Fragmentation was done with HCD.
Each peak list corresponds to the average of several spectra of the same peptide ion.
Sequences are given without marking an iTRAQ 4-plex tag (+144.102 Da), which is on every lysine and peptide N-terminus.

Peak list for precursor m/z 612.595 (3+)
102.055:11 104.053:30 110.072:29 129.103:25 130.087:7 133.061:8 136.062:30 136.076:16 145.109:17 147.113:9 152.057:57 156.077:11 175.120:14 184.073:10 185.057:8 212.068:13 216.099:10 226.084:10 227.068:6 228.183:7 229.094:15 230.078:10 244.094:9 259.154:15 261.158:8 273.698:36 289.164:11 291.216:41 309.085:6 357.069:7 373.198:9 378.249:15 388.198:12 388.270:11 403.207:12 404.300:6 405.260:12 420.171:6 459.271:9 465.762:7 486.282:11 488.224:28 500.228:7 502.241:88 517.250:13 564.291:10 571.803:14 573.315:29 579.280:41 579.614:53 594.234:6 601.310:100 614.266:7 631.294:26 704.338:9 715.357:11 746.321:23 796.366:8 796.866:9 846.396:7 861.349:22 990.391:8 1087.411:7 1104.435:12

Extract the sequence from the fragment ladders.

Precursor at m/z 612.595 and 3+, hence neutral mass 1834.763 Da.

From a start of water plus a proton (19.018), the y ions read from the C-terminal end:
y1 175.120: +156.102 = R
y2 289.164: +114.044 = N
y3 403.207: +114.043 = N
y4 517.250: +114.043 = N
y5 631.294: +114.044 = N
y6 746.321: +115.027 = D
y7 861.349: +115.028 = D
y8 990.391: +129.042 = E
y9 1104.435: +114.044 = N
MH+ minus the last y ion: 731.34 = a gap (residues unknown)

b ions, from the N-terminus, starting at a proton (1.007):
b1 259.154: +258.147 = N with the terminal +144.10
b2 388.198: +129.044 = E
b3 502.241: +114.043 = N
b4 601.310: +99.069 = V
b6 846.396: +245.086 = maybe M + N; order not shown

Across the two ladders, b 601.310 to the complement of y 1104.435: 131.03 = M

For the matched peptide, NENVMNEDDNNNNR, the calculated mass is 1834.762 Da.

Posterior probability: 99%
Ion assignments: 102.055 -> imm(E); 104.053 -> imm(M); 145.109 -> intact tag; 175.120 -> y1; 259.154 -> b1; 289.164 -> y2; 388.198 -> b2; 403.207 -> y3; 500.228 -> y4-NH3; 502.241 -> b3; 517.250 -> y4; 573.315 -> a4; 601.310 -> b4; 614.266 -> y5-NH3; 631.294 -> y5; 746.321 -> y6; 846.396 -> b6; 861.349 -> y7; 990.391 -> y8; 1087.411 -> y9-NH3; 1104.435 -> y9